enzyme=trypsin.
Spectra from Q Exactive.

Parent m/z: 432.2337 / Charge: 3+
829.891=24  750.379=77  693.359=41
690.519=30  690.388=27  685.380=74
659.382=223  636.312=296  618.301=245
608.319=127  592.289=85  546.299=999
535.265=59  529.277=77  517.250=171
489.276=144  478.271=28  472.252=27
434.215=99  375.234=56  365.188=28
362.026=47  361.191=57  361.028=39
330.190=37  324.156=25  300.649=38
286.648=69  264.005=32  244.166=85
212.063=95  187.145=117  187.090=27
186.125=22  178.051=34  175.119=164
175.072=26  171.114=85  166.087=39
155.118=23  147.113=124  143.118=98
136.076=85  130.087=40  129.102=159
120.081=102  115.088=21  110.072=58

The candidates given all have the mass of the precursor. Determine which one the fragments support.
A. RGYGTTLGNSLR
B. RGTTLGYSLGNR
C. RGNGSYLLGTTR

Pick A, RGYGTTLGNSLR. Match counts for b and y ions: 9 for A, 2 for B and 1 for C.

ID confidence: 0.99
Labelled peaks: 136.08 -> Y immonium; 143.12 -> LG-CO internal; 171.11 -> LG internal; 175.12 -> y_1; 330.19 -> y_6^2; 361.19 -> y_10^3; 375.23 -> y_3; 434.22 -> b_4; 472.25 -> y_4-NH3; 489.28 -> y_4; 517.25 -> b_5-H2O; 529.28 -> y_5-NH3; 535.27 -> b_5; 546.30 -> y_5; 608.32 -> a_6; 618.30 -> b_6-H2O; 636.31 -> b_6; 659.38 -> y_6